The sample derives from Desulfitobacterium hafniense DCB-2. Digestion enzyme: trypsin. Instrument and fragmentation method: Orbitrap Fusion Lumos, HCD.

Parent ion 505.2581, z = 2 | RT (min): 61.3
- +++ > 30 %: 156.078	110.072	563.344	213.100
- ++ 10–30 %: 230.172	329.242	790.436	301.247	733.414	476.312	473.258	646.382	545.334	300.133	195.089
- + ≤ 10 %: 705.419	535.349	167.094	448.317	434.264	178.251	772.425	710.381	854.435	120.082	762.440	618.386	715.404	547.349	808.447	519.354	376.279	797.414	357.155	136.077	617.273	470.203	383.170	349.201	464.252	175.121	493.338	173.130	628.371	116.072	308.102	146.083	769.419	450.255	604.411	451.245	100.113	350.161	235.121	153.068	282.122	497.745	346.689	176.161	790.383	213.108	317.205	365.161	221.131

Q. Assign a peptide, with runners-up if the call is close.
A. [TMT6plex]-VFSM[Oxidation]SGH 99%

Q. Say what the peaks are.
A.
- y1, 156.078
- immonium H, 110.072
- b3, 563.344
- y2, 213.100
- cleaved tag, 230.172
- b1, 329.242
- b6-64, 790.436
- a1, 301.247
- b5-64, 733.414
- b2, 476.312
- prec-64(2+), 473.258
- b4-64, 646.382
- b3-18, 545.334
- y3, 300.133
- y2-18, 195.089
- a3, 535.349
- a2, 448.317
- b4, 710.381
- b6, 854.435
- immonium F, 120.082
- b5, 797.414
- y6-64, 617.273
- y5-64, 470.203
- y4-64, 383.170
- a5, 769.419
- y3-18, 282.122

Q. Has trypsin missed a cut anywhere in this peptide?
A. No missed cleavages.

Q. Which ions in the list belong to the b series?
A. b1, b2, b3, b4, b5 and b6.

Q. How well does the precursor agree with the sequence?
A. Calculated m/z 505.2524 implies an error of +11.4 ppm.